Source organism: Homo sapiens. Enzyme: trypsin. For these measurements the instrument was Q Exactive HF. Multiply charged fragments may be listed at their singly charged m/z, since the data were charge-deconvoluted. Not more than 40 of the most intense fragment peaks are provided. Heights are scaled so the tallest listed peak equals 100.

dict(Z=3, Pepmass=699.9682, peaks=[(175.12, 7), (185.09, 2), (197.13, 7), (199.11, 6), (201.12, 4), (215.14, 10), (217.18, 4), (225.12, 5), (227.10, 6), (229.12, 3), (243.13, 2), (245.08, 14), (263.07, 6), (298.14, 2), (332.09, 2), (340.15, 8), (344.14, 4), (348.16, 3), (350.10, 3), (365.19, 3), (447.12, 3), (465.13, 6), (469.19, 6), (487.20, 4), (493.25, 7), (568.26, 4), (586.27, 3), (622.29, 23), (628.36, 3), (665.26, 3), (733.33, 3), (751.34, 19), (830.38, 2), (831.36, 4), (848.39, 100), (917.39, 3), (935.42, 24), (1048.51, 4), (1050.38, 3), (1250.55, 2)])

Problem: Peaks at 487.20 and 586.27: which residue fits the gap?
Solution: The residue mass of valine (V) is 99.07, which matches the gap of 99.07.

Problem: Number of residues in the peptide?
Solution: Length: 17 residues.

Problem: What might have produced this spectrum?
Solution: ELDEVDM(+15.99)SDLSPEEQW(+3.99)R (fairly confident, 90%)

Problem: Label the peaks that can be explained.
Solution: 175.12: y1; 185.09: internal SP; 199.11: internal PE-CO; 201.12: internal LS; 215.14: a2; 225.12: b2-H2O; 227.10: internal PE; 229.12: internal LD; 243.13: b2; 245.08: internal DE; 263.07: internal DM(+15.99); 332.09: internal DM(+15.99)S-H2O; 340.15: b3-H2O; 344.14: internal DEV; 348.16: y2-NH3; 350.10: internal DM(+15.99)S; 365.19: y2; 465.13: internal DM(+15.99)SD; 469.19: b4-H2O; 487.20: b4; 493.25: y3; 568.26: b5-H2O; 586.27: b5; 622.29: y4; 733.33: y5-H2O; 751.34: y5; 830.38: y6-H2O; 831.36: y6-NH3; 848.39: y6; 935.42: y7; 1048.51: y8; 1050.38: b9; 1250.55: y10